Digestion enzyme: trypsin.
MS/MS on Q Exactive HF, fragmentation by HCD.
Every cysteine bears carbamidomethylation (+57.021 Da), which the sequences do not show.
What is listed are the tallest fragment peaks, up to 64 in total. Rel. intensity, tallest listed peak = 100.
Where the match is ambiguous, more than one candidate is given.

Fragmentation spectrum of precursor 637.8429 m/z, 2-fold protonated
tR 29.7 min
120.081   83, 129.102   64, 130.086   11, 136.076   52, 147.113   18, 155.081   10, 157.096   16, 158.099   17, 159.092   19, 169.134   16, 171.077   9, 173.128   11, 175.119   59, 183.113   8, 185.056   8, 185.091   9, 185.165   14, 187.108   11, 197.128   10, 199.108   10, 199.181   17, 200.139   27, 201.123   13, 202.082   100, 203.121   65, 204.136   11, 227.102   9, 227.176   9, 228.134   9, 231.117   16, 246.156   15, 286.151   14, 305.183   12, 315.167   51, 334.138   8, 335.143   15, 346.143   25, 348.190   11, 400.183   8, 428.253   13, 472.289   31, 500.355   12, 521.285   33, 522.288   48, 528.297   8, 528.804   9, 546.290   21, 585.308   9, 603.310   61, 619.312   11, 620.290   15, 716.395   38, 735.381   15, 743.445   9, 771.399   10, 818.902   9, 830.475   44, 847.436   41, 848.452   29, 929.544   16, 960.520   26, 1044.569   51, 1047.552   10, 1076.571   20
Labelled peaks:
m/z 147.113: y1
m/z 204.136: y2
m/z 348.190: y4
m/z 546.290: y6
m/z 603.310: y7
m/z 716.395: y8
m/z 847.436: y9
m/z 960.520: y10
m/z 202.082: b2
m/z 315.167: b3
m/z 428.253: b4
m/z 129.102: y1-H2O
m/z 130.086: y1-NH3
m/z 187.108: y2-NH3
m/z 528.297: y11-H2O²⁺
m/z 185.056: b2-NH3
m/z 400.183: int. PTGSG
m/z 528.804: y11-H2O²⁺+i
Leading candidate: SNILMLGPTGSGK
Chance of being right: 0.99
Modified residues: none
Calculated monoisotopic mass: 1273.6700 Da
Share of listed intensity explained: 34%
Bond coverage: 9 of 12
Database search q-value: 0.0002